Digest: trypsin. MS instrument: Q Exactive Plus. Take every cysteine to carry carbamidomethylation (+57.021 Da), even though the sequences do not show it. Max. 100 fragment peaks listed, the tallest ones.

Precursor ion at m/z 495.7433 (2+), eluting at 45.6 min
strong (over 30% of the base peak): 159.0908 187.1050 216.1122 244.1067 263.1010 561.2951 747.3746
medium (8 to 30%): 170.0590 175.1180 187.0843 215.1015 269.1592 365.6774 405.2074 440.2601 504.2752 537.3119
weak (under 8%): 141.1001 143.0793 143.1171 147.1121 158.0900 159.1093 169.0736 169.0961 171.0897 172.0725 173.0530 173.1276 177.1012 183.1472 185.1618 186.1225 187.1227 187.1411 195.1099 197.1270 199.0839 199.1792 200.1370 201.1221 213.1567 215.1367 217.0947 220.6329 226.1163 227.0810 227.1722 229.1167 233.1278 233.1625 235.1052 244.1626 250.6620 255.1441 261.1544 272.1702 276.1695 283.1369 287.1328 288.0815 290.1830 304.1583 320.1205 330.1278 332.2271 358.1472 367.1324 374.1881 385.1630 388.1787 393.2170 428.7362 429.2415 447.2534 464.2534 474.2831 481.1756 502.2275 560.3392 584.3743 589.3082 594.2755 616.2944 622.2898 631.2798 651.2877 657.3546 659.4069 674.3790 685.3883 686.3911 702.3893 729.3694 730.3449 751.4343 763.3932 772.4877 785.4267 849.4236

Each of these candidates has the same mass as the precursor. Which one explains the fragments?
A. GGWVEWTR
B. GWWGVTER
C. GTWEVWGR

Candidate B.

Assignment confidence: 99%
Fragment matches:
y1-NH3: 158.09
immonium W: 159.09
internal VT-CO: 173.13
y1: 175.12
internal VT: 201.12
a2: 216.11
b2: 244.11
y2-NH3: 287.13
y2: 304.16
y6-NH3^2: 365.68
y6^2: 374.19
y3-NH3: 388.18
y3: 405.21
y4: 504.28
y5: 561.30
y6-H2O: 729.37
y6-NH3: 730.34
y6: 747.37
Likely co-fragmented peptide: AKQTVEIDGDFLVLDGKK (4+), giving y1 147.11, b2 200.14, y3 332.23, b4 429.24, y4 447.25, y5 560.34, b6 657.35, y6 659.41, y7 772.49